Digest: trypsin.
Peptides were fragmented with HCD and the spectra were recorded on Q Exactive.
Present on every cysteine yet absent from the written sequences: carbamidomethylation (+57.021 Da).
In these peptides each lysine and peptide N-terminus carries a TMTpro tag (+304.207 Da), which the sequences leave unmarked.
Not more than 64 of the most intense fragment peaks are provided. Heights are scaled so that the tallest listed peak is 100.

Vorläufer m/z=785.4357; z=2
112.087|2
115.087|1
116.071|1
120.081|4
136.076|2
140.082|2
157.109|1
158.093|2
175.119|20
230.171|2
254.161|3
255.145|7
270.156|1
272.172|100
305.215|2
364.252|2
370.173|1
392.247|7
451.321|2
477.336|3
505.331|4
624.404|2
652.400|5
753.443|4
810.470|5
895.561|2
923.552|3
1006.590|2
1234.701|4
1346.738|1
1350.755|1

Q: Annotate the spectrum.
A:
175.119: y1 +R
272.172: y2 +P
392.247: b1 +S
505.331: b2 +I
652.400: b3 +F
753.443: b4 +T
810.470: b5 +G
923.552: b6 +L
157.109: y1-H2O
158.093: y1-NH3
254.161: y2-H2O
255.145: y2-NH3
370.173: y3-NH3
1006.590: b7-CH4SO
1234.701: b9-CH4SO
364.252: a1
477.336: a2
624.404: a3
895.561: a6
112.087: imm. R-NH3
120.081: imm. F
305.215: tag ion

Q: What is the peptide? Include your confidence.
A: {"SIFTGLM(ox)IDPR": "99%"}

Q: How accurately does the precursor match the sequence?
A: From the calculated m/z, 785.4351, an error of +0.7 ppm follows.